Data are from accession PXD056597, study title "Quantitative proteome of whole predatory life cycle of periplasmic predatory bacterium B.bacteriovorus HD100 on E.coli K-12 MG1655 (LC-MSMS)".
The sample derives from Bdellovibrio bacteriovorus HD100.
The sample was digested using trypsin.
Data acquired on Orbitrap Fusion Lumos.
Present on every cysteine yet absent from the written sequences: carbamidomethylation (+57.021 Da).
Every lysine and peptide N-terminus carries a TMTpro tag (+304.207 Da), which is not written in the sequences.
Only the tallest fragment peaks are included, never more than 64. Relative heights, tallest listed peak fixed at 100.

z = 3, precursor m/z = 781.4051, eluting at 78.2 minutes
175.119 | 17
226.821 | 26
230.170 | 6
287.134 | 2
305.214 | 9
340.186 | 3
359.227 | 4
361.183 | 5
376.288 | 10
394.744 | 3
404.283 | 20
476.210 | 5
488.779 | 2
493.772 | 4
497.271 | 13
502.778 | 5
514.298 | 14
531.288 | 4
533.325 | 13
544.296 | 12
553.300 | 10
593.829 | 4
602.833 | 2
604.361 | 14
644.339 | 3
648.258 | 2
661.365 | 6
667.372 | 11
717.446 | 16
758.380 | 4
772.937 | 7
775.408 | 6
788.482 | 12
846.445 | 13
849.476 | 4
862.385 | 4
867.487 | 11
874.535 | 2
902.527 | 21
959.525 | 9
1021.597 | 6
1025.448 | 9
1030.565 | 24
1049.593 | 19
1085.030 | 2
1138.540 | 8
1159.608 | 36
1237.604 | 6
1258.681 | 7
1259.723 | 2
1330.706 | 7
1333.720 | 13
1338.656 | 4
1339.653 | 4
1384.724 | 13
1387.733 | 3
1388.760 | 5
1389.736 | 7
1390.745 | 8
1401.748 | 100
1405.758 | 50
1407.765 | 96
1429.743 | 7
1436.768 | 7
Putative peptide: SGAFISHTVLYTLGDDADR [confident]
Modified residues: only the fixed ones | Formula: C97[13C]7H161N25[15N]2O34 | Bond coverage: 11 of 18 | From protein: S1 motif domain-containing protein (Bd0954, Q6MPA5) | Residues the ladder does not order: S1-F4, I5-S6, T12-L13, G14-D15, A17-D18
Ion assignments: 175.119 is y1 +R; 361.183 is y3 +AD; 476.210 is y4 +D; 648.258 is y6 +GD; 862.385 is y8 +TL; 1025.448 is y9 +Y; 1138.540 is y10 +L; 1237.604 is y11 +V; 1338.656 is y12 +T; 667.372 is b4; 867.487 is b6 +IS; 502.778 is b7(2+) +H; 553.300 is b8(2+) +T; 602.833 is b9(2+) +V; 849.476 is b6-H2O; 493.772 is b7-H2O(2+); 544.296 is b8-H2O(2+); 593.829 is b9-H2O(2+); 305.214 is cleaved tag; 1339.653 is y12 M+1
Likely interfering peptide: VEALANFPIER (2+), giving 514.298 is y4; 533.325 is b2; 604.361 is b3; 661.365 is y5; 717.446 is b4; 775.408 is y6; 788.482 is b5; 846.445 is y7; 902.527 is b6; 959.525 is y8; 1030.565 is y9; 1049.593 is b7; 1159.608 is y10; 1259.723 is b9